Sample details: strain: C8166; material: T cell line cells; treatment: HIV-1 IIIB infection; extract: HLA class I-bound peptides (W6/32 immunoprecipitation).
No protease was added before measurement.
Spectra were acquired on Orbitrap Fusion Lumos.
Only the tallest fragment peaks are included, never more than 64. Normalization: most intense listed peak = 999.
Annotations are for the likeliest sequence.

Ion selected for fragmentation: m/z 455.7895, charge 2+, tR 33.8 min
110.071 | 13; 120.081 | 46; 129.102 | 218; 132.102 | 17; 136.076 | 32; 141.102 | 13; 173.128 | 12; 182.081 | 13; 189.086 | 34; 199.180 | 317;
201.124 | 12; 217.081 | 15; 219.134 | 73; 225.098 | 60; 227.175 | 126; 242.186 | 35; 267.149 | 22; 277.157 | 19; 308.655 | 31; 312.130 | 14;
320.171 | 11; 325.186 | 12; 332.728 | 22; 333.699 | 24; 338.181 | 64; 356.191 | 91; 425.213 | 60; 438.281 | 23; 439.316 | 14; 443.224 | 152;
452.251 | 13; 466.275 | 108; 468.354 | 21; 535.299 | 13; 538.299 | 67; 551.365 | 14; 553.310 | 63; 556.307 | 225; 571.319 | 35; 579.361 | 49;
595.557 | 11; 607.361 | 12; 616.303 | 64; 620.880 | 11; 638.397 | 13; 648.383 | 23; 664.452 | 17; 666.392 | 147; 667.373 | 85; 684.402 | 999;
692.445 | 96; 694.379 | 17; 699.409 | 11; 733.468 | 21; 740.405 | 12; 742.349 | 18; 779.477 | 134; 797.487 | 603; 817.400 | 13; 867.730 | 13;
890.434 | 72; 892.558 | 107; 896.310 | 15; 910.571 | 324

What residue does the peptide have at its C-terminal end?
Residue: leucine or isoleucine (L/I).

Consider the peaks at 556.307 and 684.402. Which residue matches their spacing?
With a residue mass of 128.095, lysine (K) matches the gap of 128.095.

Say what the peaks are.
{"y1+ +L": 132.102, "y2+ +S": 219.134, "y3+ +H": 356.191, "y4+ +S": 443.224, "y5+ +I": 556.307, "y6+ +K": 684.402, "y7+ +L": 797.487, "b2+ +IL": 227.175, "b4+ +KI": 468.354, "b6+ +SH": 692.445, "b7+ +S": 779.477, "y2-H2O+": 201.124, "y3-H2O+": 338.181, "y4-H2O+": 425.213, "y5-H2O+": 538.299, "y6-H2O+": 666.392, "y6-NH3+": 667.373, "y6-H2O++": 333.699, "a2+": 199.180, "a6+": 664.452, "prec+": 910.571, "int(SH)": 225.098, "int(LK)": 242.186, "int(SHS)": 312.130, "int(KISH)": 466.275, "Imm-H": 110.071}

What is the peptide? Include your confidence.
ILKISHSL [confident]

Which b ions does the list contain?
b2, b4, b6 and b7.

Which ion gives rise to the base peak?
m/z 684.402, ion y6+, the last 6 residues (KISHSL), charge 1+.